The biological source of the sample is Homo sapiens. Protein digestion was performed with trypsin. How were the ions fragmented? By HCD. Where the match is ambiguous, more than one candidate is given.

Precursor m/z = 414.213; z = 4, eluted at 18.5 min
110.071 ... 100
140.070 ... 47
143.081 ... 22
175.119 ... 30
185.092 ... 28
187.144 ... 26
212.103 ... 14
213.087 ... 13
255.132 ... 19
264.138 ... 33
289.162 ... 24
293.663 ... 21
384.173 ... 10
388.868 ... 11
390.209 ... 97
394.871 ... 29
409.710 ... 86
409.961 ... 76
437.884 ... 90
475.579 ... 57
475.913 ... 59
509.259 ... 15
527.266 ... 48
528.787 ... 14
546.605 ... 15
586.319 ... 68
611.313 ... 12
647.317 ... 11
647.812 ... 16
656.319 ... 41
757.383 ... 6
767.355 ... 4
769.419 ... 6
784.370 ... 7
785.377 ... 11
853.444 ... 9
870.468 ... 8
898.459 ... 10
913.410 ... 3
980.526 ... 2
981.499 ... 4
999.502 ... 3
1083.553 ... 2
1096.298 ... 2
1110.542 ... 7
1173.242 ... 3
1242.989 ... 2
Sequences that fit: {"QTIERLEQEHTNR": 0.99}
Calculated monoisotopic mass: 1652.8230 Da | Bonds covered: 10 of 12 | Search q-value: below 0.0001
Peaks accounted for:
110.071 ... 100 [imm. H]
140.070 ... 47 [?]
143.081 ... 22 [?]
175.119 ... 30 [y1]
185.092 ... 28 [?]
187.144 ... 26 [?]
212.103 ... 14 [b2-H2O]
213.087 ... 13 [b2-NH3]
255.132 ... 19 [y4-H2O^2]
264.138 ... 33 [y4^2]
289.162 ... 24 [y2]
293.663 ... 21 [?]
384.173 ... 10 [y6-NH3^2]
388.868 ... 11 [?]
390.209 ... 97 [y3]
394.871 ... 29 [y9^3]
409.710 ... 86 [precursor-H2O^4]
409.961 ... 76 [precursor-NH3^4]
437.884 ... 90 [y10^3]
475.579 ... 57 [y11^3]
475.913 ... 59 [y11^3 isotope]
509.259 ... 15 [y12^3]
527.266 ... 48 [y4]
528.787 ... 14 [?]
546.605 ... 15 [?]
586.319 ... 68 [?]
611.313 ... 12 [b5-NH3]
647.317 ... 11 [y10-H2O^2]
647.812 ... 16 [y10-NH3^2]
656.319 ... 41 [?]
757.383 ... 6 [?]
767.355 ... 4 [?]
769.419 ... 6 [?]
784.370 ... 7 [y6]
785.377 ... 11 [?]
853.444 ... 9 [b7-NH3]
870.468 ... 8 [b7]
898.459 ... 10 [?]
913.410 ... 3 [y7]
980.526 ... 2 [?]
981.499 ... 4 [b8-NH3]
999.502 ... 3 [?]
1083.553 ... 2 [?]
1096.298 ... 2 [?]
1110.542 ... 7 [b9-NH3]
1173.242 ... 3 [?]
1242.989 ... 2 [?]